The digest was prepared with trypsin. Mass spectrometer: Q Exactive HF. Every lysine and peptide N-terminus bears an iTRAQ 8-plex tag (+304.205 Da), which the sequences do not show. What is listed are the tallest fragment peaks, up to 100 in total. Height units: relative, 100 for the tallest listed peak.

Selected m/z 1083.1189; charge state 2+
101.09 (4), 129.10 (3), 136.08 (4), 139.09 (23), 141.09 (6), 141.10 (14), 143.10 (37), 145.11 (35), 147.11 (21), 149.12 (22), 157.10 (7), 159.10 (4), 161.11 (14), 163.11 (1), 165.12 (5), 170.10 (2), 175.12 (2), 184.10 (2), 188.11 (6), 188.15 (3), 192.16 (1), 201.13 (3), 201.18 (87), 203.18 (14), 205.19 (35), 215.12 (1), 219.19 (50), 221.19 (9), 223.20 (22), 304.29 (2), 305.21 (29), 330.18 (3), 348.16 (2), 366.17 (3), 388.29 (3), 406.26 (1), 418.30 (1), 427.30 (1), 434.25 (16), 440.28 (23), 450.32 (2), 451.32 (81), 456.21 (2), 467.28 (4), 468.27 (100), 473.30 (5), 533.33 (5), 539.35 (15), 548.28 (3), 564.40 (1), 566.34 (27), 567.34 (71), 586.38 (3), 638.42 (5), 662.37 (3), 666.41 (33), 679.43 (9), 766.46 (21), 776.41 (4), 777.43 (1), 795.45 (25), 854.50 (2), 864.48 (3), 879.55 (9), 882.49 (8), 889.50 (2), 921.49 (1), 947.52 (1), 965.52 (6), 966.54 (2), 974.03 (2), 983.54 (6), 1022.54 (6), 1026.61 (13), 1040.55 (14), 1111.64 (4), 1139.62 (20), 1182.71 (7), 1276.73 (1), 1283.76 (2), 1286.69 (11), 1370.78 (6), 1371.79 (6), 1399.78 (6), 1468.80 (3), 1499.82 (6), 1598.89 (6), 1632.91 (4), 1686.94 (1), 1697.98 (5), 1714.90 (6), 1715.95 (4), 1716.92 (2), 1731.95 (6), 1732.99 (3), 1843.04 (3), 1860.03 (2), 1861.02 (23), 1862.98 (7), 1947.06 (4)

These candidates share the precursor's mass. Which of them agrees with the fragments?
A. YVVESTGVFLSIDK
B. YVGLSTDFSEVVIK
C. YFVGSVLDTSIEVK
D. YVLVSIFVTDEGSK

Best fit: A
b and y ions matched in the spectrum: 23 for A, 8 for B, 7 for C and 6 for D.

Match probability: 99%
Peak assignments: internal GV-CO 129.10 | immonium Y 136.08 | internal GV 157.10 | whole tag 305.21 | a1 440.28 | y1 451.32 | b1 468.27 | a2 539.35 | y2 566.34 | b2 567.34 | a3 638.42 | b3 666.41 | y3 679.43 | y4 766.46 | b4 795.45 | b5-H2O 864.48 | y5 879.55 | b5 882.49 | b6-H2O 965.52 | b6 983.54 | b7-H2O 1022.54 | y6 1026.61 | b7 1040.55 | b8 1139.62 | y8 1182.71 | y9 1283.76 | b9 1286.69 | y10 1370.78 | a10 1371.79 | b10 1399.78 | b11-H2O 1468.80 | y11 1499.82 | y12 1598.89 | y13 1697.98 | b13 1714.90